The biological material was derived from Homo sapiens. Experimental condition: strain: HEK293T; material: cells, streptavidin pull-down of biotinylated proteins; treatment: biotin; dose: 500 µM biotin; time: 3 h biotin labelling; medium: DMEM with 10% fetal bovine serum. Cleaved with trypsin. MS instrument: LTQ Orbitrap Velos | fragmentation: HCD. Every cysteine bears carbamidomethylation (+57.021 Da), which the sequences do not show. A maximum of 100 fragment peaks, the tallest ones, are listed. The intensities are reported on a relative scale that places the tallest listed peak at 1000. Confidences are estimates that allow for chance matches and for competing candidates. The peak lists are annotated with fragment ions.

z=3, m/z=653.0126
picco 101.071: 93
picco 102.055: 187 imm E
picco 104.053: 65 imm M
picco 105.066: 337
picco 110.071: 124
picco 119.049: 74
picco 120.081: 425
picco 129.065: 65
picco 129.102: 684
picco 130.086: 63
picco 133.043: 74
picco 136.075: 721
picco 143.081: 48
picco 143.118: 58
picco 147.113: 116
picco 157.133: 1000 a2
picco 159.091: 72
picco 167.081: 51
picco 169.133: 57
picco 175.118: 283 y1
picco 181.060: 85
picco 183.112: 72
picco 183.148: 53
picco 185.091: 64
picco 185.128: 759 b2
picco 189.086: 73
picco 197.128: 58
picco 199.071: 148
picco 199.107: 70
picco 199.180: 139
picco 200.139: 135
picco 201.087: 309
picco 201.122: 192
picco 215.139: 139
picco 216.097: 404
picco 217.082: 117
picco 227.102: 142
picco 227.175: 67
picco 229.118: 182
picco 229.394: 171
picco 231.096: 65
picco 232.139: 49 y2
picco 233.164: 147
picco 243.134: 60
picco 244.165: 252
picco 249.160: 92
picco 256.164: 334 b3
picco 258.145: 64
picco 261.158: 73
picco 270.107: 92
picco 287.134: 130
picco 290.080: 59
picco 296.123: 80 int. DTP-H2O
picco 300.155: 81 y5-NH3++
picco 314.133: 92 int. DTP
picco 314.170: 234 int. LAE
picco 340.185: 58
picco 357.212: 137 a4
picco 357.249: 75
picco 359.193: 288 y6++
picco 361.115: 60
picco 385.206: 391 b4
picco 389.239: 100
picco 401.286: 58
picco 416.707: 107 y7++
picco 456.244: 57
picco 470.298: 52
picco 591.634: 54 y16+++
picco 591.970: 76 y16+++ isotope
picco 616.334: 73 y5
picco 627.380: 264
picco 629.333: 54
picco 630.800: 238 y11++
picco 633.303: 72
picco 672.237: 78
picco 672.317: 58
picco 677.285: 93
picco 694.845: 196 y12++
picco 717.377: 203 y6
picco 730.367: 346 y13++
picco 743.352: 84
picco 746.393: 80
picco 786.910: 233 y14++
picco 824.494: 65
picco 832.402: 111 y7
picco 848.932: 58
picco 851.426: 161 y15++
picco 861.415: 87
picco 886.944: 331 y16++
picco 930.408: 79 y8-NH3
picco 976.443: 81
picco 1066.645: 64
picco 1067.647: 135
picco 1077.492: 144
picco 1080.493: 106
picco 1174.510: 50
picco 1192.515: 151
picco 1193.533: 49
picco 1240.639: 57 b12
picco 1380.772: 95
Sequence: ALAEIAKAELDDTPMRGR
Confidence in the match: almost certain
Runners-up: -
Calculated monoisotopic mass: 1956.0099 Da
Mass error: +3.1 ppm
Explained intensity: 41%
Bonds covered: 11 of 17
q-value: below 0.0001
Protein match: Splicing factor, proline- and glutamine-rich (SFPQ, P23246)
Protein positions: 343-360
Protein's organism: Homo sapiens
Measured neutral mass: 1956.016 Da
Order not shown by the fragments: A1-L2, A8-D11, P14-R16